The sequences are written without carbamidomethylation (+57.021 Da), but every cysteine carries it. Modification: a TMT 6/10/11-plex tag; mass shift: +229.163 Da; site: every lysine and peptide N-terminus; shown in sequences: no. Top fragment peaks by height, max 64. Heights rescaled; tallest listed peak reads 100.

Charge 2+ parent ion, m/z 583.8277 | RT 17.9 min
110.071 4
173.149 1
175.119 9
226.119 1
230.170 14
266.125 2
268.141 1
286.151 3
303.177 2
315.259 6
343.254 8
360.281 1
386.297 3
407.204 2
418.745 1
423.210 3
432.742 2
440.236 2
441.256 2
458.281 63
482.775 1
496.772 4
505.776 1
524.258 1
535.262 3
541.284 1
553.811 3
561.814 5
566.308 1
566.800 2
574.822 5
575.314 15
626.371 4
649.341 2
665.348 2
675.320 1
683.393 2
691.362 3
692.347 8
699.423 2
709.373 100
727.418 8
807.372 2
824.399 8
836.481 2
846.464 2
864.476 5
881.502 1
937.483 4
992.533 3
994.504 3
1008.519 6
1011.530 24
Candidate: IDPATHQR, 99%
Modifications: only the fixed ones
Precursor error: +0.2 ppm
Explained intensity: 81%
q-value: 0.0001
Protein: Fatty acid synthase (FASN, A0ABI7YDG3)
Residues: 1212-1219
Precursor neutral mass: 1165.641 Da
Residues the ladder does not order: P3-A4
Annotated peaks: 110.071 = immonium H, 175.119 = y1, 230.170 = whole tag, 266.125 = int HQ, 286.151 = y2-NH3, 303.177 = y2, 315.259 = a1, 343.254 = b1, 407.204 = int PATH, 423.210 = y3-NH3, 432.742 = b6^2, 440.236 = y3, 458.281 = b2, 496.772 = b7^2, 524.258 = y4-NH3, 535.262 = int PATHQ, 541.284 = y4, 574.822 = p-H2O^2, 575.314 = p-NH3^2, 626.371 = b4, 691.362 = y6-H2O, 692.347 = y6-NH3, 699.423 = a5, 709.373 = y6, 727.418 = b5, 807.372 = y7-NH3, 824.399 = y7, 836.481 = a6, 846.464 = b6-H2O, 864.476 = b6, 992.533 = b7

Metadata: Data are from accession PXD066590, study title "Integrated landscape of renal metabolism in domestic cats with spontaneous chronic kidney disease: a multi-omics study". Organism: Felis catus. The sample: material: kidney medulla. Proteolysis was carried out with trypsin. Acquisition instrument: Orbitrap Fusion Lumos.